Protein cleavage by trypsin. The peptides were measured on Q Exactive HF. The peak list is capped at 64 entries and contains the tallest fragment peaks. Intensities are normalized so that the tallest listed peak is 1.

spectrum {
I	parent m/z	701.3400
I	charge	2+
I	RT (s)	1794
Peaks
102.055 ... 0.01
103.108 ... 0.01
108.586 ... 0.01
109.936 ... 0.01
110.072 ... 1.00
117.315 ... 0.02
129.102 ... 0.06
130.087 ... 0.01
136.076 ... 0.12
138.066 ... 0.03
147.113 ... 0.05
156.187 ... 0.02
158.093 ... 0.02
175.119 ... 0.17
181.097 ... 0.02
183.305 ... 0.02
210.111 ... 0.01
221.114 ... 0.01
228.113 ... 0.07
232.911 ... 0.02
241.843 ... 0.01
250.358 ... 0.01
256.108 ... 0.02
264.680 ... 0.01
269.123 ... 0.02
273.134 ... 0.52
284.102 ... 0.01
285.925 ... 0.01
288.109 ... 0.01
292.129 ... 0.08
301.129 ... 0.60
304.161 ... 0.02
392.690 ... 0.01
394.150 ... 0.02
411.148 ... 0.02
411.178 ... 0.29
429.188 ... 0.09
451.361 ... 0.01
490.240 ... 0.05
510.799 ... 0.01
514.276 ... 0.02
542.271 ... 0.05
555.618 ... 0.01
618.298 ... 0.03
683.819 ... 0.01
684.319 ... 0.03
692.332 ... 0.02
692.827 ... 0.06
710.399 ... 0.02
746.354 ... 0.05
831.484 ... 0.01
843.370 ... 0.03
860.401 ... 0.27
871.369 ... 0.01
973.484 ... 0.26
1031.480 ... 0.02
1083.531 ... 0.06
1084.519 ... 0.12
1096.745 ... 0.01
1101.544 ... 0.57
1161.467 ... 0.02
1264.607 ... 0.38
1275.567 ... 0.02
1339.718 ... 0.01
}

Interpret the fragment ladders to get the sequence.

The precursor's neutral mass is 1400.665 Da, given m/z 701.3400 and charge 2+.

From a start of water plus a proton (19.018), the y ions read from the C-terminal end:
y1 175.119: +156.101 = R
y2 304.161: +129.042 = E
y3 490.240: +186.079 = W
y4 618.298: +128.058 = Q
y5 746.354: +128.056 = Q
y6 860.401: +114.047 = N
y7 973.484: +113.083 = L/I
y8 1101.544: +128.060 = Q
y9 1264.607: +163.063 = Y
Gap between the last y ion and the whole peptide (MH+): 137.07 = H

b ladder (N-terminus first), start = proton (1.007):
b2 301.129: +300.122 = maybe H + Y, or N + W; order not shown
b3 429.188: +128.059 = Q
b4 542.271: +113.083 = L/I

The spectrum matches HYQINQQWER, whose calculated mass is 1400.659 Da. Caveat: nothing in these steps tells L from I.

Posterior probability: 0.99
Fragment assignments: imm. E (102.055), imm. H (110.072), imm. Y (136.076), y1-NH3 (158.093), y1 (175.119), a2 (273.134), YQ internal (292.129), b2 (301.129), y2 (304.161), b6^2 (392.690), b3-H2O (411.178), b3 (429.188), y3 (490.240), a4 (514.276), b4 (542.271), y4 (618.298), parent-H2O^2 (692.332), parent-NH3^2 (692.827), y5 (746.354), y6-NH3 (843.370), y6 (860.401), y7 (973.484), y8-H2O (1083.531), y8-NH3 (1084.519), y8 (1101.544), y9 (1264.607)